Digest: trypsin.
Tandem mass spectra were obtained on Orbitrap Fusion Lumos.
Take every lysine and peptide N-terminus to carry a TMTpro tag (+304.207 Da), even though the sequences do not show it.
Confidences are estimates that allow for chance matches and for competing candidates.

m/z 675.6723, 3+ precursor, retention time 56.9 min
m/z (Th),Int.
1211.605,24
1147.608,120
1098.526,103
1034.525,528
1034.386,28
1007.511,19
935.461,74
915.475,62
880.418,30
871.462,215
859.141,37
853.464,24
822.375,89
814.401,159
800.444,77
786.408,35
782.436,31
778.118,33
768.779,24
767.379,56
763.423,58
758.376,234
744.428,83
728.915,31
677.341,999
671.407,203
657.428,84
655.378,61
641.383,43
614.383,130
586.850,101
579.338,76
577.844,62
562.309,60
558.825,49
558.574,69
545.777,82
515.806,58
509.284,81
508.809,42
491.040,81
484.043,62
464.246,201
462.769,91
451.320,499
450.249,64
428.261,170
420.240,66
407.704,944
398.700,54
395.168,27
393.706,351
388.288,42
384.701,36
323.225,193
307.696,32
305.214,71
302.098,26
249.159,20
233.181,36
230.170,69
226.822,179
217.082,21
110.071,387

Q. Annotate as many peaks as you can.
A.
110.071  imm H
305.214  cleaved tag
395.168  int. AADH
398.700  b5-H2O++
407.704  b5++
420.240  b1
428.261  y4-CH4SO
464.246  b6++
545.777  b7++
562.309  b3
677.341  b4
758.376  b11-H2O++
767.379  b11++
786.408  a5
814.401  b5
822.375  y7
871.462  y8-CH4SO
935.461  y8
1034.525  y9-CH4SO
1098.526  y9
1147.608  y10-CH4SO
1211.605  y10

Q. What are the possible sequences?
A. DAADHIYLSQDLGM(+15.99)R
How sure: 99%
Could also be: none

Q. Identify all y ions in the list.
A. y7, y8, y9 and y10.

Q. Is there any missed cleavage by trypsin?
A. No missed sites.